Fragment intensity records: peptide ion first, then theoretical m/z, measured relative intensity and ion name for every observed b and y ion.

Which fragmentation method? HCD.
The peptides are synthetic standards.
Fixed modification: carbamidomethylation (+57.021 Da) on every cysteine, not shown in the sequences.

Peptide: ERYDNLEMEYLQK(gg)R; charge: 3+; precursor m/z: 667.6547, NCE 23
175.119 = 13 = y1
329.703 = 15 = y4++
396.188 = 6 = b6++
411.235 = 26 = y5++
417.257 = 33 = y2
460.709 = 26 = b7++
475.756 = 6 = y6++
526.229 = 13 = b8++
541.277 = 31 = y7++
545.315 = 100 = y3
590.751 = 44 = b9++
658.399 = 86 = y4
672.282 = 37 = b10++
678.284 = 23 = b5
728.824 = 11 = b11++
791.368 = 39 = b6
821.463 = 78 = y5
913.923 = 7 = b13++
920.411 = 95 = b7
950.505 = 46 = y6
1051.451 = 32 = b8
1081.546 = 34 = y7
1180.494 = 76 = b9
1210.589 = 6 = y8
1343.557 = 23 = b10

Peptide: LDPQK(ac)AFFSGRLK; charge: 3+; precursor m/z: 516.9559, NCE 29
147.113 = 3 = y1
229.118 = 22 = b2
280.679 = 1 = y5++
354.214 = 4 = y6++
463.266 = 2 = y8++
473.319 = 8 = y4
548.319 = 6 = y9++
560.352 = 19 = y5
612.348 = 7 = y10++
660.875 = 100 = y11++
695.372 = 5 = b6
707.420 = 11 = y6
718.388 = 14 = y12++
842.441 = 2 = b7
854.488 = 6 = y7
925.525 = 7 = y8
1095.631 = 7 = y9

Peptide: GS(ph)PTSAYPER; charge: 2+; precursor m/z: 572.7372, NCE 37
175.119 = 32 = y1
225.027 = 1 = b2
304.162 = 3 = y2
401.214 = 48 = y3
460.727 = 3 = y8++
564.278 = 42 = y4
635.315 = 44 = y5
722.347 = 89 = y6
823.394 = 100 = y7
920.447 = 4 = y8

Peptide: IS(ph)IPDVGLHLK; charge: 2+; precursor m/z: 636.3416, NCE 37
147.113 = 7 = y1
260.197 = 7 = y2
281.090 = 5 = b2
397.256 = 31 = y3
439.758 = 41 = y8++
510.340 = 5 = y4
567.361 = 22 = y5
666.430 = 36 = y6
781.457 = 21 = y7
878.509 = 100 = y8
991.594 = 2 = y9

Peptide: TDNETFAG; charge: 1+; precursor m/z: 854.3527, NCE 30
217.082 = 30 = b2
331.125 = 93 = b3
460.167 = 100 = b4
561.215 = 43 = b5
708.284 = 23 = b6

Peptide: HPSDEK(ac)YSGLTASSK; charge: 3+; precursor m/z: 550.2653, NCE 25
147.113 = 5 = y1
234.145 = 1 = y2
235.119 = 12 = b2
247.134 = 1 = y5++
303.676 = 4 = y6++
321.177 = 8 = y3
368.667 = 44 = b6++
375.703 = 17 = y8++
392.214 = 10 = y4
437.178 = 5 = b4
450.198 = 17 = b7++
457.235 = 13 = y9++
493.262 = 41 = y5
493.714 = 24 = b8++
522.225 = 6 = b9++
542.288 = 4 = y10++
566.221 = 6 = b5
606.346 = 13 = y6
629.291 = 4 = b11++
663.367 = 75 = y7
736.326 = 82 = b6
750.399 = 100 = y8
756.365 = 2 = y14++
899.389 = 26 = b7
913.463 = 45 = y9
1043.443 = 13 = b9

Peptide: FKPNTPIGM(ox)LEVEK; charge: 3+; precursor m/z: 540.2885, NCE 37
147.113 = 45 = y1
244.137 = 4 = b4++
276.155 = 40 = y2
294.661 = 8 = b5++
309.179 = 1 = y5++
343.187 = 39 = b6++
373.223 = 19 = b3
375.224 = 77 = y3
382.697 = 5 = y6++
411.207 = 1 = y7++
428.240 = 2 = b8++
487.266 = 11 = b4
501.758 = 1 = b9++
504.266 = 55 = y4
516.276 = 18 = y9++
558.299 = 4 = b10++
566.800 = 2 = y10++
588.314 = 49 = b5
617.350 = 68 = y5
672.355 = 2 = b12++
685.367 = 5 = b6
736.395 = 2 = y13++
764.386 = 14 = y6
798.451 = 2 = b7
821.407 = 100 = y7
855.472 = 10 = b8
934.491 = 15 = y8
1002.508 = 2 = b9
1031.544 = 15 = y9
1132.592 = 1 = y10

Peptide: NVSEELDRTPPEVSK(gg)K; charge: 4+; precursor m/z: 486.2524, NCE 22
147.113 = 4 = y1
214.119 = 62 = b2
288.179 = 5 = y4++
301.151 = 3 = b3
389.251 = 2 = y2
401.227 = 8 = y6++
424.230 = 4 = y10+++
449.753 = 90 = y7++
461.925 = 9 = y11+++
476.283 = 29 = y3
500.277 = 5 = y8++
522.751 = 8 = b9++
547.953 = 5 = y13+++
575.351 = 23 = y4
576.964 = 88 = y14+++
578.328 = 3 = y9++
599.299 = 7 = b15+++
609.986 = 18 = y15+++
635.841 = 30 = y10++
684.326 = 5 = b12++
692.383 = 39 = y11++
704.394 = 13 = y5
756.904 = 100 = y12++
801.446 = 43 = y6
898.499 = 7 = y7
1044.496 = 3 = b9

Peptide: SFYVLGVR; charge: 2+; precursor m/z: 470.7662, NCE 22
175.119 = 2 = y1
235.108 = 41 = b2
274.187 = 2 = y2
331.209 = 27 = y3
353.716 = 14 = y6++
398.171 = 24 = b3
427.250 = 3 = y7++
444.293 = 41 = y4
497.239 = 10 = b4
543.361 = 38 = y5
610.324 = 3 = b5
706.425 = 100 = y6

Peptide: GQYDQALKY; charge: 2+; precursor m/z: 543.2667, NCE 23
182.081 = 29 = y1
186.087 = 70 = b2
310.176 = 49 = y2
349.151 = 8 = b3
423.260 = 9 = y3
450.727 = 7 = y7++
452.730 = 4 = b8++
464.178 = 4 = b4
494.297 = 9 = y4
514.756 = 3 = y8++
592.236 = 4 = b5
622.356 = 9 = y5
663.273 = 8 = b6
737.383 = 28 = y6
776.357 = 31 = b7
900.446 = 100 = y7
904.452 = 10 = b8

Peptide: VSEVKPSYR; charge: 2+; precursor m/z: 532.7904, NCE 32
175.119 = 6 = y1
187.108 = 11 = b2
316.150 = 26 = b3
325.685 = 6 = y5++
375.219 = 8 = y6++
415.219 = 7 = b4
425.214 = 2 = y3
439.740 = 9 = y7++
483.256 = 76 = y8++
522.267 = 100 = y4
650.362 = 43 = y5
749.430 = 26 = y6
878.473 = 16 = y7
965.505 = 10 = y8

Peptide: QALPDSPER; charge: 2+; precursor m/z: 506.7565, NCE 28
175.119 = 5 = y1
200.103 = 21 = b2
313.187 = 30 = b3
350.667 = 70 = y6++
401.214 = 5 = y3
407.209 = 8 = y7++
488.246 = 30 = y4
603.273 = 8 = y5
700.326 = 100 = y6
813.410 = 21 = y7
884.447 = 4 = y8

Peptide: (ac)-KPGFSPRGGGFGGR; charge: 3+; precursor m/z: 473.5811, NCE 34
171.113 = 10 = b1
175.119 = 4 = y1
268.166 = 2 = b2
289.162 = 1 = y3
430.728 = 7 = y9++
474.244 = 11 = y10++
547.778 = 18 = y11++
576.289 = 77 = y12++
607.295 = 5 = y7
624.815 = 100 = y13++

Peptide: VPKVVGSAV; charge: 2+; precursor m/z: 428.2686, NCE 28
118.086 = 88 = y1
189.123 = 40 = y2
197.128 = 12 = b2
276.155 = 3 = y3
325.223 = 13 = b3
333.177 = 5 = y4
334.211 = 5 = b7++
369.729 = 11 = b8++
378.734 = 100 = y8++
424.292 = 26 = b4
432.245 = 9 = y5
523.360 = 14 = b5
531.314 = 4 = y6
580.382 = 8 = b6
659.409 = 34 = y7
667.414 = 47 = b7
738.451 = 88 = b8
756.461 = 97 = y8